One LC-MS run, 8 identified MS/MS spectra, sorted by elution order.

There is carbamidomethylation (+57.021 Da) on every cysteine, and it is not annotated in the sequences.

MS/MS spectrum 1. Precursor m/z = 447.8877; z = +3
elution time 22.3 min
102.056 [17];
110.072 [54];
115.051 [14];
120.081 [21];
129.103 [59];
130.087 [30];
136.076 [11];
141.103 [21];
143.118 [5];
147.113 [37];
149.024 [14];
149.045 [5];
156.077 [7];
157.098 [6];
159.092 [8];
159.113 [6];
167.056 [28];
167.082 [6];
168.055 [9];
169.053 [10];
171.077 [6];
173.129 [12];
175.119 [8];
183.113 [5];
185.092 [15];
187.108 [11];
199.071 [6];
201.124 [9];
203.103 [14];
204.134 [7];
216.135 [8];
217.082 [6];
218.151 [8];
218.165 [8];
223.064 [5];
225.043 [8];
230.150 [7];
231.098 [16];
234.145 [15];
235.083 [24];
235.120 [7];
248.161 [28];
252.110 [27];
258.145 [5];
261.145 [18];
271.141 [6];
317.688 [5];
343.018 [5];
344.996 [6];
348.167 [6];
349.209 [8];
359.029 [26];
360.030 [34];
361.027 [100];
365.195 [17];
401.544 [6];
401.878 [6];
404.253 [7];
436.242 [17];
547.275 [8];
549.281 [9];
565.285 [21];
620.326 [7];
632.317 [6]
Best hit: M[Oxidation]FNK[GG]ATDAVSK
Confidence: 90%
Assignments: 147.113 is y1, 234.145 is y2, 404.253 is y4, 620.326 is y6, 129.103 is y1-18, 130.087 is y1-17, 216.135 is y2-18, 120.081 is immonium F

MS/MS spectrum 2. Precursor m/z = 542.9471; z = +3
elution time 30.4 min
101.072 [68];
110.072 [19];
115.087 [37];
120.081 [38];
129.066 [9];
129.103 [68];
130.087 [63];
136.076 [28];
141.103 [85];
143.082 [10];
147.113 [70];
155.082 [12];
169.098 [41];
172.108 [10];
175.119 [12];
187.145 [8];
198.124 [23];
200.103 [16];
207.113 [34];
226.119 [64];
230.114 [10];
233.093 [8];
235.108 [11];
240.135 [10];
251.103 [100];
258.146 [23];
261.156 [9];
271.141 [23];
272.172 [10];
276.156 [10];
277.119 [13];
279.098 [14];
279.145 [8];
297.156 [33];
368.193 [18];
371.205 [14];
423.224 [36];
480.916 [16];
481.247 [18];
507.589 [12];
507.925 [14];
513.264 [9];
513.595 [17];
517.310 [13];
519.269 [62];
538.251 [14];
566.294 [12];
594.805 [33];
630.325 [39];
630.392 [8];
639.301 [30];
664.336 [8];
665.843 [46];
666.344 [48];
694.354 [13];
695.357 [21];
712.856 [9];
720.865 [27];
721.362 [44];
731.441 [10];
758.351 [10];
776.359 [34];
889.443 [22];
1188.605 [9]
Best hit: APQAAGK[GG]IHTDFEK
Confidence: 99%
Assignments: 147.113 is y1, 276.156 is y2, 423.224 is y3, 538.251 is y4, 639.301 is y5, 776.359 is y6, 889.443 is y7, 566.294 is y8^2+, 1188.605 is y9, 594.805 is y9^2+, 630.325 is y10^2+, 665.843 is y11^2+, 519.269 is y13^3+, 169.098 is b2, 297.156 is b3, 368.193 is b4, 129.103 is y1-18, 130.087 is y1-17, 258.146 is y2-18, 758.351 is y6-18, 720.865 is y12-18^2+, 279.145 is b3-18, 721.362 is b7-17, 141.103 is a2, 115.087 is internal-AA-28, 129.066 is internal-AG, 143.082 is internal-AA, 172.108 is internal-QA-28, 198.124 is internal-PQ-28, 200.103 is internal-QA, 226.119 is internal-PQ, 271.141 is internal-QAA, 277.119 is internal-FE, 371.205 is internal-AGK[GG], 101.072 is immonium Q, 110.072 is immonium H, 120.081 is immonium F, 666.344 is y11^2+ iso1

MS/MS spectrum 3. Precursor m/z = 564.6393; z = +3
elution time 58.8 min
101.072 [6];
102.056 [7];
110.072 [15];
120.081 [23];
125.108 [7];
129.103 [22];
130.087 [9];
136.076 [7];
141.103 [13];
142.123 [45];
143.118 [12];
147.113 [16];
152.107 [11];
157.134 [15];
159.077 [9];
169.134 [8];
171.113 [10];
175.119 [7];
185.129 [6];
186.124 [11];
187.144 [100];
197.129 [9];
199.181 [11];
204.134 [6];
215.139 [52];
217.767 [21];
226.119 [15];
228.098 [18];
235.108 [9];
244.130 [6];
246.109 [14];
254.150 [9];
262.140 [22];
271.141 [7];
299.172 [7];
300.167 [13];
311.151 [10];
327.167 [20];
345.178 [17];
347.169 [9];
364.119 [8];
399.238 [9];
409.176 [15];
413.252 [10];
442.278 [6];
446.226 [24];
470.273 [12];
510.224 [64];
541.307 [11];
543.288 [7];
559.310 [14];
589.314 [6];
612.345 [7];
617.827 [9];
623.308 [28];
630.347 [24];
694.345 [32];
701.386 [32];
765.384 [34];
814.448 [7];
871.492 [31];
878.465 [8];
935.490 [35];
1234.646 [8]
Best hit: ITGSVGK[GG]GLAAITM[Oxidation]DK
Confidence: 99%
Assignments: 147.113 is y1, 262.140 is y2, 409.176 is y3, 510.224 is y4, 623.308 is y5, 694.345 is y6, 765.384 is y7, 878.465 is y8, 935.490 is y9, 589.314 is y10^2+, 1234.646 is y11, 617.827 is y11^2+, 215.139 is b2, 814.448 is b8, 129.103 is y1-18, 130.087 is y1-17, 244.130 is y2-18, 345.178 is y3-64, 446.226 is y4-64, 559.310 is y5-64, 630.347 is y6-64, 701.386 is y7-64, 871.492 is y9-64, 197.129 is b2-18, 254.150 is b3-18, 187.144 is a2, 143.118 is internal-GL-28, 157.134 is internal-LA-28, 159.077 is internal-TG, 171.113 is internal-GL, 185.129 is internal-LA, 228.098 is internal-TGS-18, 246.109 is internal-TGS, 300.167 is internal-GK[GG], 364.119 is internal-TM[Oxidation]D, 399.238 is internal-VGK[GG], 413.252 is internal-K[GG]GL, 470.273 is internal-GK[GG]GL

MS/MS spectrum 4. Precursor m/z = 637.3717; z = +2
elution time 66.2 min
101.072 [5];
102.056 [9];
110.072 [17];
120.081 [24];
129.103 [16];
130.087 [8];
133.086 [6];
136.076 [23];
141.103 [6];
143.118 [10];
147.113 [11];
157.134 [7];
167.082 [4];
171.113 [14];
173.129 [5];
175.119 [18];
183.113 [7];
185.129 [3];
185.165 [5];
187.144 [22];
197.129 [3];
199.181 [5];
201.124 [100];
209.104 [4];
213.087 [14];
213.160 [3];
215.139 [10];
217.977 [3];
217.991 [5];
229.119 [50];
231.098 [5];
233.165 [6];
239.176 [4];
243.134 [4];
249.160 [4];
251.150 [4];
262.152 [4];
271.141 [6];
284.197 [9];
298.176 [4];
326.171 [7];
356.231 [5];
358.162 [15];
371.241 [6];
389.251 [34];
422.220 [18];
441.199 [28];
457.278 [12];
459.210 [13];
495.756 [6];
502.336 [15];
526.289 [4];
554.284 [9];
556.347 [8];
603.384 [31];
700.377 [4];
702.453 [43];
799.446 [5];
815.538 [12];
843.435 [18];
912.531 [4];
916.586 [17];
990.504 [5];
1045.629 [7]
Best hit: DLETIVTLK[GG]K
Confidence: 99%
Assignments: 147.113 is y1, 389.251 is y2, 502.336 is y3, 603.384 is y4, 702.453 is y5, 815.538 is y6, 916.586 is y7, 1045.629 is y8, 229.119 is b2, 358.162 is b3, 459.210 is b4, 129.103 is y1-18, 130.087 is y1-17, 371.241 is y2-18, 441.199 is b4-18, 554.284 is b5-18, 201.124 is a2, 185.165 is internal-IV-28, 187.144 is internal-TI-28, 197.129 is internal-TI-18, 213.087 is internal-ET-18, 213.160 is internal-IV, 215.139 is internal-TI, 231.098 is internal-ET, 243.134 is internal-LE, 356.231 is internal-LK[GG], 457.278 is internal-TLK[GG], 556.347 is internal-VTLK[GG], 102.056 is immonium E

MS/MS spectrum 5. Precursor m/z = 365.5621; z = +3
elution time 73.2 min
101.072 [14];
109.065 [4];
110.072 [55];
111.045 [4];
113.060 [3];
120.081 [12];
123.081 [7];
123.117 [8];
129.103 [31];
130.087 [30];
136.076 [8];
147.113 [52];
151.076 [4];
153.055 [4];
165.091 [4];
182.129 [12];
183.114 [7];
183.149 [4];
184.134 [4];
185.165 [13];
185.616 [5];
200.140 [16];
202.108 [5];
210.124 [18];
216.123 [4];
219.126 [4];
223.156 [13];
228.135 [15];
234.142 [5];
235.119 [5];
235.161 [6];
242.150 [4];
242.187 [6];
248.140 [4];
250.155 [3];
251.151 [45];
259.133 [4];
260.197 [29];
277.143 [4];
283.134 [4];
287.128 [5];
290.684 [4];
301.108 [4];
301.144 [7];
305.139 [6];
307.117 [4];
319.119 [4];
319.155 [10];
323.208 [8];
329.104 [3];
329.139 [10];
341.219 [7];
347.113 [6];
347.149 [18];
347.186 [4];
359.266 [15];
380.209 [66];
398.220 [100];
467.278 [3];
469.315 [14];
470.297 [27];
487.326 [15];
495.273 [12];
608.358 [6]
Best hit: HLFPIQVIK
Confidence: 99%
Assignments: 147.113 is y1, 260.197 is y2, 359.266 is y3, 487.326 is y4, 251.151 is b2, 398.220 is b3, 495.273 is b4, 248.140 is b4^2+, 608.358 is b5, 129.103 is y1-18, 130.087 is y1-17, 242.187 is y2-18, 469.315 is y4-18, 470.297 is y4-17, 380.209 is b3-18, 223.156 is a2, 467.278 is a4, 200.140 is internal-QV-28, 228.135 is internal-QV, 242.150 is internal-IQ, 341.219 is internal-IQV, 101.072 is immonium Q, 110.072 is immonium H, 120.081 is immonium F

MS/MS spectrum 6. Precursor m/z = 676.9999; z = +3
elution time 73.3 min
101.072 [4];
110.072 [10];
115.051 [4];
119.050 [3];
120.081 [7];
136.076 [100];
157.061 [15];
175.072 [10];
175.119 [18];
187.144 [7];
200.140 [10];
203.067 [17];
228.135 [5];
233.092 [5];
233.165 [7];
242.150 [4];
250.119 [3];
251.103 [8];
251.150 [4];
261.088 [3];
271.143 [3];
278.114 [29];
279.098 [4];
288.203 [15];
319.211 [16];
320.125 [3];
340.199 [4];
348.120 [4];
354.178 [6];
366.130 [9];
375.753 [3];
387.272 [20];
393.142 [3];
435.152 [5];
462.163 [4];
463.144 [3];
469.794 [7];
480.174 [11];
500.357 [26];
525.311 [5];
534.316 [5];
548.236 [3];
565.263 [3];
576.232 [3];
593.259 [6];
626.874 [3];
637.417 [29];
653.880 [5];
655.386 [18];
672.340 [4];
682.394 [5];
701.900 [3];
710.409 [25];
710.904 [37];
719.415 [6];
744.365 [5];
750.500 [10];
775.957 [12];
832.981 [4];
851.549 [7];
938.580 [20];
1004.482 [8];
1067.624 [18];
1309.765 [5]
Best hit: LFDYFPK[GG]PYPNSEAAR
Confidence: 90%
Assignments: 175.119 is y1, 744.365 is y7, 1004.482 is y9, 672.340 is y11^2+, 233.165 is a2, 120.081 is immonium F, 136.076 is immonium Y

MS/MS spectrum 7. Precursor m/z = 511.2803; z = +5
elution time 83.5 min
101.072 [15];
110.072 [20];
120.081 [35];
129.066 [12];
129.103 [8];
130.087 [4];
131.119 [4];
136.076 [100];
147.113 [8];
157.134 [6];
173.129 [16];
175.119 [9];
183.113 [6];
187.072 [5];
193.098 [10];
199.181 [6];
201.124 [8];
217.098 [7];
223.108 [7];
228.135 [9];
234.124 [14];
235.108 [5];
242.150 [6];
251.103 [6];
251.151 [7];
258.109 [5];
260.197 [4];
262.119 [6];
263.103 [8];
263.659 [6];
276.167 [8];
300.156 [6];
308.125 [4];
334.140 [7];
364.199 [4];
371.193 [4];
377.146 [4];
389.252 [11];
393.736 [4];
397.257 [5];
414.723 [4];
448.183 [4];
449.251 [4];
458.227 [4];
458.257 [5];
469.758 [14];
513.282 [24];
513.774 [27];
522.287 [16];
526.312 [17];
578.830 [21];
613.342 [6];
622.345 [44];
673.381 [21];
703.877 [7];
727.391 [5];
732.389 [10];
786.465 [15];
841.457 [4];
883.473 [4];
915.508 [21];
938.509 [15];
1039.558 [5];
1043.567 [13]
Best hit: INFDALLK[GG]FSHITPSTQQHLK
Confidence: 90%
Assignments: 147.113 is y1, 260.197 is y2, 397.257 is y3, 841.457 is y7, 938.509 is y8, 469.758 is y8^2+, 1039.558 is y9, 883.473 is y14^2+, 228.135 is b2, 129.103 is y1-18, 130.087 is y1-17, 101.072 is immonium Q, 110.072 is immonium H, 120.081 is immonium F
Probable co-eluting peptide: AGYSLQELFHLTR, charge 3, m/z 512.27; its peaks: 129.066 is b2, 175.119 is y1, 276.167 is y2, 389.252 is y3, 526.312 is y4, 673.381 is y5, 786.465 is y6, 915.508 is y7, 1043.567 is y8

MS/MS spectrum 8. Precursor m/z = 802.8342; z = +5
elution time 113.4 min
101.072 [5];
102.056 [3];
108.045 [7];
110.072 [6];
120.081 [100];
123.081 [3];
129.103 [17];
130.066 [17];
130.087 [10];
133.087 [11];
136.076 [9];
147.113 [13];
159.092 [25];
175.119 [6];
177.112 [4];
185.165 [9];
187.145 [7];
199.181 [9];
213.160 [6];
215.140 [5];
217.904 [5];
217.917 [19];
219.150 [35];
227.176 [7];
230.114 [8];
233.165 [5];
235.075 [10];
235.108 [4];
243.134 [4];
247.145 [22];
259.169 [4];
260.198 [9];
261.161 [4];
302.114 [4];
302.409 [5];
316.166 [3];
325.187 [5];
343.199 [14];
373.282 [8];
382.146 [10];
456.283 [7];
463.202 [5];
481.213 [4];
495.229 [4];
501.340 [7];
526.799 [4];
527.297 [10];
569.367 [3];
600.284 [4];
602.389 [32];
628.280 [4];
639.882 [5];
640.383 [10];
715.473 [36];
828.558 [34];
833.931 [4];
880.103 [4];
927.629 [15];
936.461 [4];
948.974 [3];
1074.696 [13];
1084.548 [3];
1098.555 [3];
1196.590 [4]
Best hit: VFSM[Oxidation]FLETLVDFIQVHKDDLQDWLFVLLTQLLK
Confidence: 90%
Assignments: 147.113 is y1, 260.198 is y2, 373.282 is y3, 187.145 is y3^2+, 501.340 is y4, 602.389 is y5, 715.473 is y6, 828.558 is y7, 927.629 is y8, 1074.696 is y9, 247.145 is b2, 481.213 is b4, 628.280 is b5, 1084.548 is b9, 129.103 is y1-18, 130.087 is y1-17, 316.166 is b3-18, 463.202 is b4-18, 219.150 is a2, 600.284 is a5, 185.165 is internal-LV-28, 199.181 is internal-LL-28, 213.160 is internal-LV, 215.140 is internal-TL, 227.176 is internal-LL, 230.114 is internal-TQ, 233.165 is internal-FL-28, 235.075 is internal-SM[Oxidation], 235.108 is internal-FS, 243.134 is internal-LE, 261.161 is internal-FL, 302.114 is internal-DW, 325.187 is internal-LTQ-18, 343.199 is internal-LTQ, 382.146 is internal-FSM[Oxidation], 456.283 is internal-LLTQ, 495.229 is internal-SM[Oxidation]FL, 101.072 is immonium Q, 102.056 is immonium E, 110.072 is immonium H, 120.081 is immonium F, 159.092 is immonium W

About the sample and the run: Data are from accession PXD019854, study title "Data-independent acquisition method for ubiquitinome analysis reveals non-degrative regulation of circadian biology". The sample was taken from Homo sapiens. Recorded for this sample: strain: U2OS; material: cells; treatment: MG132 (proteasome inhibitor); dose: 10 µM; time: 4 h; medium: DMEM with 10% fetal bovine serum; extract: diGly (K-ε-GG) antibody enrichment; fraction: pool P2. Digest: trypsin. Which instrument and fragmentation? Q Exactive and HCD.